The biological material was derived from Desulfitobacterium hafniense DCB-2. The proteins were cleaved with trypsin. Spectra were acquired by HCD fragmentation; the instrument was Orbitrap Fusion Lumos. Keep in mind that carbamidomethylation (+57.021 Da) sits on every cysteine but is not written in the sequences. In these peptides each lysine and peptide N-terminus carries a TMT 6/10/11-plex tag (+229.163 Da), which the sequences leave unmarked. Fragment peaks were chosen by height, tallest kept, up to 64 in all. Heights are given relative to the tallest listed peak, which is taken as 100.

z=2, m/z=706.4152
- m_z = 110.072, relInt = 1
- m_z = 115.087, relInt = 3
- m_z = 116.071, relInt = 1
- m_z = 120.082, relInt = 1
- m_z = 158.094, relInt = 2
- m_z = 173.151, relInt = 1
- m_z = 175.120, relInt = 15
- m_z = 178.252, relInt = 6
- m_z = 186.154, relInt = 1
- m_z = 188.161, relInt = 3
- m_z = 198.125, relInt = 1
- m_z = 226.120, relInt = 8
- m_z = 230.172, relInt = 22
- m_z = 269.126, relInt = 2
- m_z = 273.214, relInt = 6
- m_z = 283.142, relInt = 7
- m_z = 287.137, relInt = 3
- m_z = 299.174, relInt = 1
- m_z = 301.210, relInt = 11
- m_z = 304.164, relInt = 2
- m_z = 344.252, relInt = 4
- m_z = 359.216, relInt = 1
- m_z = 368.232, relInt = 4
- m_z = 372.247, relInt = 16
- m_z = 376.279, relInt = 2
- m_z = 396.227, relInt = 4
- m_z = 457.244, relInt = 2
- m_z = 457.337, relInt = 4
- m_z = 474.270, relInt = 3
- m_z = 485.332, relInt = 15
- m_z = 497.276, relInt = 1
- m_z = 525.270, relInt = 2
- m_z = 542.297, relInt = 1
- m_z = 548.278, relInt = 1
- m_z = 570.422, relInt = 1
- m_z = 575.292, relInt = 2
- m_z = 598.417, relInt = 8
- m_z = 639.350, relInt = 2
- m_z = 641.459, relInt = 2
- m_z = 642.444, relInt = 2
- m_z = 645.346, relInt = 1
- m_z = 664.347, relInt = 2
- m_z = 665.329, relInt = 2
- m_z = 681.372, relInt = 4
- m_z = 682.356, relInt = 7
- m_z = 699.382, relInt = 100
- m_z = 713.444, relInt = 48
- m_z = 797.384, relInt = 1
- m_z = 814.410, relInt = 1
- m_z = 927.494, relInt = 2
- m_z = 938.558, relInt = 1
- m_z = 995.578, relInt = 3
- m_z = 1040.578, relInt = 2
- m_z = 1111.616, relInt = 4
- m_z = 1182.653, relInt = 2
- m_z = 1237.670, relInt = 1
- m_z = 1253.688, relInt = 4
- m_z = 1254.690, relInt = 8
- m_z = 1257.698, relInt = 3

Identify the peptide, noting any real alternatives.
#1 AALLDPQGIER: 99%

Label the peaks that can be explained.
y1-NH3 = 158.094, y1 = 175.120, internal PQ-CO = 198.125, internal PQ = 226.120, cleaved tag = 230.172, a1 = 273.214, internal PQG = 283.142, y2-NH3 = 287.137, internal QGI = 299.174, b1 = 301.210, y2 = 304.164, a2 = 344.252, b2 = 372.247, internal PQGI = 396.227, y4-NH3 = 457.244, a3 = 457.337, y4 = 474.270, b3 = 485.332, internal PQGIE = 525.270, a4 = 570.422, b4 = 598.417, y6-H2O = 681.372, y6-NH3 = 682.356, y6 = 699.382, b5 = 713.444, y7-NH3 = 797.384, y7 = 814.410, y8 = 927.494, b7 = 938.558, b8 = 995.578, y9 = 1040.578, y10 = 1111.616